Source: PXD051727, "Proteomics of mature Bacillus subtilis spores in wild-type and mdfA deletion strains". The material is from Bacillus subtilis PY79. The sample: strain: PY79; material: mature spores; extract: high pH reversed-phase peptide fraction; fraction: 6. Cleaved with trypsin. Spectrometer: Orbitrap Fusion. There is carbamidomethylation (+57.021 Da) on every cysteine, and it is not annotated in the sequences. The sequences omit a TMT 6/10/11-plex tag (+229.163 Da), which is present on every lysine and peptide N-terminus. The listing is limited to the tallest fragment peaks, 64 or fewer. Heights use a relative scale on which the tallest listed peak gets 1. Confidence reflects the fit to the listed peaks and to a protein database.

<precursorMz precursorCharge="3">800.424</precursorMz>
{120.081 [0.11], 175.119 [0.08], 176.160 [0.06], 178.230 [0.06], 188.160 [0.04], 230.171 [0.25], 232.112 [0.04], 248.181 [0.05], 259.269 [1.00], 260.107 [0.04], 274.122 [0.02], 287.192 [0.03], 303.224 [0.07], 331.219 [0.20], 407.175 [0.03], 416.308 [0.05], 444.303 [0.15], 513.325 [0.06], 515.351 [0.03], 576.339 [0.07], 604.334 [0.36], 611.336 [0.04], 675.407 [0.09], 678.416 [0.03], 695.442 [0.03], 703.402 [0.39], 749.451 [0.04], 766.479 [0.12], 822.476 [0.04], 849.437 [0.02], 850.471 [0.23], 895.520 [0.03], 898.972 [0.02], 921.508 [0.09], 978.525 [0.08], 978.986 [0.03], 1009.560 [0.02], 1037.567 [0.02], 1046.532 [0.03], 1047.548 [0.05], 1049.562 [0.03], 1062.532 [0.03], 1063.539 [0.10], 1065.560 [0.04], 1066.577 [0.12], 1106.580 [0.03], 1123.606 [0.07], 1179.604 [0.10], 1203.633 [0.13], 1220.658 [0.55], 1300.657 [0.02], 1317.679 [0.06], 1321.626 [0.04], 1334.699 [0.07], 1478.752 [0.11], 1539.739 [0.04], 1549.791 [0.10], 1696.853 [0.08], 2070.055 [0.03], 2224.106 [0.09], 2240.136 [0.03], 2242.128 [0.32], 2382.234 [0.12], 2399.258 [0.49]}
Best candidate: TICVFAGSNPGGNEAYKR
Estimated confidence: 0.99
Elemental formula: C99[13C]8H169N27[15N]2O31S
Calculated monoisotopic mass: 2398.2469 Da
Share of listed intensity explained: 68%
Bond coverage: 16 of 17
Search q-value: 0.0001
Species: Bacillus subtilis
Order not shown by the fragments: Y16-K17
Interpreted peaks: 120.08 F immonium, 175.12 y1, 230.17 whole tag, 232.11 int. CV-CO, 260.11 int. CV, 274.12 int. IC, 303.22 a1, 331.22 b1, 407.18 int. CVF, 416.31 a2, 444.30 b2, 515.35 y2-NH3, 576.34 a3, 604.33 b3, 675.41 a4, 678.42 y3-NH3, 695.44 y3, 703.40 b4, 749.45 y4-NH3, 766.48 y4, 822.48 a5, 850.47 b5, 895.52 y5, 921.51 b6, 978.53 b7, 1009.56 y6, 1037.57 a8, 1047.55 b8-H2O, 1049.56 y7-NH3, 1065.56 b8, 1066.58 y7, 1106.58 y8-NH3, 1123.61 y8, 1179.60 b9, 1203.63 y9-NH3, 1220.66 y9, 1317.68 y10-NH3, 1334.70 y10, 1478.75 y12, 1549.79 y13, 1696.85 y14, 2399.26 p